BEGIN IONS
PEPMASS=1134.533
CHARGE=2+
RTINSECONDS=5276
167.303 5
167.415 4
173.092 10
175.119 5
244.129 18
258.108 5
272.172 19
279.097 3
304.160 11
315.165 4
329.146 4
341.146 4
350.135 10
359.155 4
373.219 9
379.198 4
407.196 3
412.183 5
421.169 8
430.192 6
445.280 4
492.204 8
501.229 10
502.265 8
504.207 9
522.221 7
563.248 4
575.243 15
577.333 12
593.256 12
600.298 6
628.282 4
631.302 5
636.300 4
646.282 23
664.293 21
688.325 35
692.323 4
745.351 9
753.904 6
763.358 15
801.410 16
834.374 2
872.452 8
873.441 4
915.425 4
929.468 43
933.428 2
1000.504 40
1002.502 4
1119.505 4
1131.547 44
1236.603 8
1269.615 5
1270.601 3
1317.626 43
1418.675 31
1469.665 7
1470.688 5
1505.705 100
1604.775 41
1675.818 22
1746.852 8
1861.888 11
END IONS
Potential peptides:
* TAAYDAAVSTWMAGAIGEETPR 99%
Mods: none
Intensity explained: 82%
Protein: Bifunctional purine biosynthesis protein PurH (purH, A1B5K8)
Organism: Paracoccus denitrificans
Measured neutral mass: 2267.051 Da
Order taken from the database: T1-A2
Marked peaks: 1505.705 y14; 1131.547 y11; 1317.626 y12; 929.468 y9; 1604.775 y15; 1000.504 y10; 688.325 y6; 1418.675 y13; 646.282 b7-H2O; 1675.818 y16; 664.293 b7; 272.172 y2; 244.129 b3; 801.410 y7; 763.358 b8; 575.243 b6-H2O; 593.256 b6; 1861.888 y18; 173.092 b2; 350.135 internal AYD; 373.219 y3; 504.207 b5-H2O; 745.351 b8-H2O; 421.169 internal AAYD; 1746.852 y17; 872.452 y8; 502.265 y4; 522.221 b5; 175.119 y1; 258.108 internal DAA; 631.302 y5; 1119.505 b11-H2O; 636.300 a7; 379.198 a4; 279.097 internal YD; 407.196 b4; 933.428 b10-H2O

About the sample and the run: Taxonomy: Paracoccus denitrificans SD1. Sample conditions: material: cells. The peptides come from proteins digested with trypsin. Setup: Orbitrap Exploris 480, HCD.